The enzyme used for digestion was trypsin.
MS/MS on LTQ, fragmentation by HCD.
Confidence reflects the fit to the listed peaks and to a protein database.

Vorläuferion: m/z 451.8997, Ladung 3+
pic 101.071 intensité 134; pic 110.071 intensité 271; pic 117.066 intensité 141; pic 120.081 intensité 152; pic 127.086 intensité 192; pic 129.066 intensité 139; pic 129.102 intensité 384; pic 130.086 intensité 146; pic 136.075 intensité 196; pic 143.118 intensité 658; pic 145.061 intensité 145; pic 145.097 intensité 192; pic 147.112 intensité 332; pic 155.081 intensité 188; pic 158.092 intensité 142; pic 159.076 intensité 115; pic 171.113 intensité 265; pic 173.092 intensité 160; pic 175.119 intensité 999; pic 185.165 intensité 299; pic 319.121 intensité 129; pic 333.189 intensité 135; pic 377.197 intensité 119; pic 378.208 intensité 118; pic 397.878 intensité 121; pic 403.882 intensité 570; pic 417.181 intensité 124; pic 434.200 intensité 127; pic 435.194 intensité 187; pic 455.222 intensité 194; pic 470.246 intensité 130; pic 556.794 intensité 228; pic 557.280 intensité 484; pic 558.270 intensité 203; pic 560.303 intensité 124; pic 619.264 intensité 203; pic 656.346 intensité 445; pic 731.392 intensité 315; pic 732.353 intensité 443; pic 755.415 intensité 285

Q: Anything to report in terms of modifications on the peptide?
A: Nope.

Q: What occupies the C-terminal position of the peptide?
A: Arginine, written R.

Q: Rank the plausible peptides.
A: SGPGSNVVVSHASR
Probability correct: 0.99
Competing matches: none

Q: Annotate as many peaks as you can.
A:
mz,ion
110.071,imm. H
117.066,a2
145.061,b2
158.092,y1-NH3
175.119,y1
333.189,y3
378.208,y7++
403.882,y12+++
455.222,int PGSNV
470.246,y4
556.794,y11++
557.280,y5
656.346,y6
755.415,y7